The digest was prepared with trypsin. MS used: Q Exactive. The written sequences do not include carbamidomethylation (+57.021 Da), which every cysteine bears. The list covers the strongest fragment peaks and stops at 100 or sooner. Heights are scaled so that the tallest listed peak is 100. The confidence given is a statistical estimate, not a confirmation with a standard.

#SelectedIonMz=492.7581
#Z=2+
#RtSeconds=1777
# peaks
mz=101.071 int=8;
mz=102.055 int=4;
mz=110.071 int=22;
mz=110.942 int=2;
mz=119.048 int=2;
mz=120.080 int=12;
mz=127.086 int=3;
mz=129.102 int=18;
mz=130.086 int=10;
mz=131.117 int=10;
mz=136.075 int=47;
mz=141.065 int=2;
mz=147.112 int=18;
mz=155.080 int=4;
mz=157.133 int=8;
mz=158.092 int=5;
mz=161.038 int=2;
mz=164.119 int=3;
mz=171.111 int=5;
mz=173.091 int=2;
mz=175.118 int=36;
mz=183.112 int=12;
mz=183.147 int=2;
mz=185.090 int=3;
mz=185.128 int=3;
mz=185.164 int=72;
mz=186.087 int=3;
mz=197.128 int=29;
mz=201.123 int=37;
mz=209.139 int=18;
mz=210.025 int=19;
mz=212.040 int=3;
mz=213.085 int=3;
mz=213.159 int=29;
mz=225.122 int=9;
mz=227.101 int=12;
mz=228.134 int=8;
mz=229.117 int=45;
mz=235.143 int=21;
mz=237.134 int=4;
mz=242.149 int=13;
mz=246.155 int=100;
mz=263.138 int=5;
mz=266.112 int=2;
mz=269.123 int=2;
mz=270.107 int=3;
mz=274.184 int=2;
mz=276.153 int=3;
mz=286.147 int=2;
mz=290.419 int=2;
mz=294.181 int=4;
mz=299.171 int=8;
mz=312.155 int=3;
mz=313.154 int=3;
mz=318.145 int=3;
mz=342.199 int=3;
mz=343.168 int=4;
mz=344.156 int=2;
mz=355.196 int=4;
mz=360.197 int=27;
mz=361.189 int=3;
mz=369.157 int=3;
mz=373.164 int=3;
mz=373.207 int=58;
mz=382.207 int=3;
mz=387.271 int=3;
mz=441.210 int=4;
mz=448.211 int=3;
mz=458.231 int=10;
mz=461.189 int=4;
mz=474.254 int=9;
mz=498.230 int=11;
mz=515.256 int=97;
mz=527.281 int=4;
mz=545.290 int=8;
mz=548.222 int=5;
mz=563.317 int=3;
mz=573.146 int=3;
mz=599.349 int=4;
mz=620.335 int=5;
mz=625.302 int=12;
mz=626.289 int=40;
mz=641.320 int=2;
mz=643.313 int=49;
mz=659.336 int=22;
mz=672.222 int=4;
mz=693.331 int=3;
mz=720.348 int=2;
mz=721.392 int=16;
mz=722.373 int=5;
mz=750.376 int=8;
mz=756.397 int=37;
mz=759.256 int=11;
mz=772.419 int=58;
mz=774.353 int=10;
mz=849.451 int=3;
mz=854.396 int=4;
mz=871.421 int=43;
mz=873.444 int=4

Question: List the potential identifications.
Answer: IDIQGPDAR
Reliability: 99%
Also possible: -

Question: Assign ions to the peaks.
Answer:
- 101.071: immonium Q
- 127.086: internal GP-CO
- 155.080: internal GP
- 158.092: y1-NH3
- 175.118: y1
- 185.090: internal PD-CO
- 186.087: internal QG
- 201.123: a2
- 213.085: internal PD
- 229.117: b2
- 242.149: internal IQ
- 246.155: y2
- 270.107: internal GPD
- 299.171: internal IQG
- 313.154: y6-H2O^2+
- 342.199: b3
- 343.168: y3-H2O
- 344.156: y3-NH3
- 441.210: y4-NH3
- 458.231: y4
- 498.230: y5-NH3
- 515.256: y5
- 527.281: b5
- 625.302: y6-H2O
- 626.289: y6-NH3
- 643.313: y6
- 756.397: y7
- 854.396: y8-NH3
- 871.421: y8

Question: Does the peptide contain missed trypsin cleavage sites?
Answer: There are none.